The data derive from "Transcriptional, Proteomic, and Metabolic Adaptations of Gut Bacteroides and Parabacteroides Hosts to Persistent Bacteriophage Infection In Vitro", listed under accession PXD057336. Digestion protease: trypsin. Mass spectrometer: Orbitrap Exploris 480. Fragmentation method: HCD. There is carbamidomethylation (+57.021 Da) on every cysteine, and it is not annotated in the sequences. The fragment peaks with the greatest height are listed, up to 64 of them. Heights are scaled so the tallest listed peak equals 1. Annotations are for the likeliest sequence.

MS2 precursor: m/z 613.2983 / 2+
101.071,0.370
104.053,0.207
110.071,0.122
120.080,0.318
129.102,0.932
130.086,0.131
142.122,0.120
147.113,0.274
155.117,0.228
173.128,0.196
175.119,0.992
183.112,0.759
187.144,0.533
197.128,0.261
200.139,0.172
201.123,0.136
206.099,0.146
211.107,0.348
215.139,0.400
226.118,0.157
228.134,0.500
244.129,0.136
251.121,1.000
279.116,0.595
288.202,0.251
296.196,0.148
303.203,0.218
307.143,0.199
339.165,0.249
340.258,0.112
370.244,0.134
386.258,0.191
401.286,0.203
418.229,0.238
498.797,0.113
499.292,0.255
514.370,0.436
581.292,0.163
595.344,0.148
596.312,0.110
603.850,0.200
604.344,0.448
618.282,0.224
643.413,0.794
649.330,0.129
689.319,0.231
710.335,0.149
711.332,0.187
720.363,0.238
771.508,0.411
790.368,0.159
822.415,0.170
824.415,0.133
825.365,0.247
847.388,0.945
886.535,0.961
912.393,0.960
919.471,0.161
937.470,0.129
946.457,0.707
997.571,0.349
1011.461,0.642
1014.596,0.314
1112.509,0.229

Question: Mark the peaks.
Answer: [(129.102, "y1-H2O"), (130.086, "y1-NH3"), (147.113, "y1"), (187.144, "a2"), (197.128, "b2-H2O"), (215.139, "b2"), (296.196, "b3-H2O"), (303.203, "y3"), (418.229, "y4"), (581.292, "y5"), (710.335, "y6"), (790.368, "b7-H2O"), (825.365, "y7"), (912.393, "y8"), (1011.461, "y9"), (1112.509, "y10")]

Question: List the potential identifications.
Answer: LTVSDEYN[Deamidated]GVK, probability 99%

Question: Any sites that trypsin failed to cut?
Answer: Missed sites: 0.

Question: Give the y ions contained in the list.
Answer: y1, y3, y4, y5, y6, y7, y8, y9 and y10.